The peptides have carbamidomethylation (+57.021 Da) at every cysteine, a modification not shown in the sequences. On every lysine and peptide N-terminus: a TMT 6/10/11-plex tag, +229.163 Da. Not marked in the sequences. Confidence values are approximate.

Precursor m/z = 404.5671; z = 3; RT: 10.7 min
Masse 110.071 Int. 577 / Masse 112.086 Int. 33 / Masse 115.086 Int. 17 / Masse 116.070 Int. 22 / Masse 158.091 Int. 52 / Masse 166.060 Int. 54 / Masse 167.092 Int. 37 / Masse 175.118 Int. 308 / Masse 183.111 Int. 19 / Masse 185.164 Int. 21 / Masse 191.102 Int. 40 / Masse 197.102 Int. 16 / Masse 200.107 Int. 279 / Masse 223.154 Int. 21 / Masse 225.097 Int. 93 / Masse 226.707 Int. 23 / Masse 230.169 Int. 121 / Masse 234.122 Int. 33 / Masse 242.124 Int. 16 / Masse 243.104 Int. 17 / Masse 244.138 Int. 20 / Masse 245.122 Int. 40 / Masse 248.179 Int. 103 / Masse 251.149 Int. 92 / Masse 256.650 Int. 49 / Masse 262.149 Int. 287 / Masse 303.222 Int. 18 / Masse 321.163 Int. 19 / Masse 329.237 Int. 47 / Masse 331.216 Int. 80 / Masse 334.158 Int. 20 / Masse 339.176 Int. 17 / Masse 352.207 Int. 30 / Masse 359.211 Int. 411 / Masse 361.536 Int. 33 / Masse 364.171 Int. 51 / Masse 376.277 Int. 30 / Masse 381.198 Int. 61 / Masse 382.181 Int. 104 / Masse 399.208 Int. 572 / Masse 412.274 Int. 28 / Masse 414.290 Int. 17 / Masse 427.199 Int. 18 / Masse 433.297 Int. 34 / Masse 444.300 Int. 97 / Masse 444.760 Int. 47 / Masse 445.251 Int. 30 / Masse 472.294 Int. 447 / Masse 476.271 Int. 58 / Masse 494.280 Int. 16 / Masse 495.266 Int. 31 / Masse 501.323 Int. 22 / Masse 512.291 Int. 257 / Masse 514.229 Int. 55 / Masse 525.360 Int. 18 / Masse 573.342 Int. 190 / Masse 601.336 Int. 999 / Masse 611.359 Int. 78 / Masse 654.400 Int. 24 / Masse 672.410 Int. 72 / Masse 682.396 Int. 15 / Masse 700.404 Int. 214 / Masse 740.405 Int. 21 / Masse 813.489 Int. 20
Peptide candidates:
1. ELEVIHSR (secure, 99%)
Monoisotopic mass: 1210.6873 Da | Share of listed intensity explained: 85% | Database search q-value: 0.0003 | Precursor neutral mass: 1210.679 Da
Fragment ions: 110.071 imm(H) | 112.086 imm(R-NH3) | 158.091 y1-NH3 | 175.118 y1 | 191.102 y3-H2O++ | 197.102 HS-CO internal | 200.107 y3++ | 223.154 IH-CO internal | 225.097 HS internal | 230.169 whole tag | 244.138 y2-H2O | 245.122 y2-NH3 | 251.149 IH internal | 256.650 y4++ | 262.149 y2 | 331.216 a1 | 359.211 b1 | 381.198 y3-H2O | 382.181 y3-NH3 | 399.208 y3 | 444.300 a2 | 472.294 b2 | 494.280 y4-H2O | 495.266 y4-NH3 | 512.291 y4 | 573.342 a3 | 601.336 b3 | 611.359 y5 | 672.410 a4 | 682.396 b4-H2O | 700.404 b4 | 740.405 y6 | 813.489 b5

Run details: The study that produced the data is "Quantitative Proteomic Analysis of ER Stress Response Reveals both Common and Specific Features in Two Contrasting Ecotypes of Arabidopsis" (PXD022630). The sample under study is from Arabidopsis thaliana. Conditions of this sample: material: whole seedlings. The protease used was trypsin. Instrument: Q Exactive; fragmentation: HCD.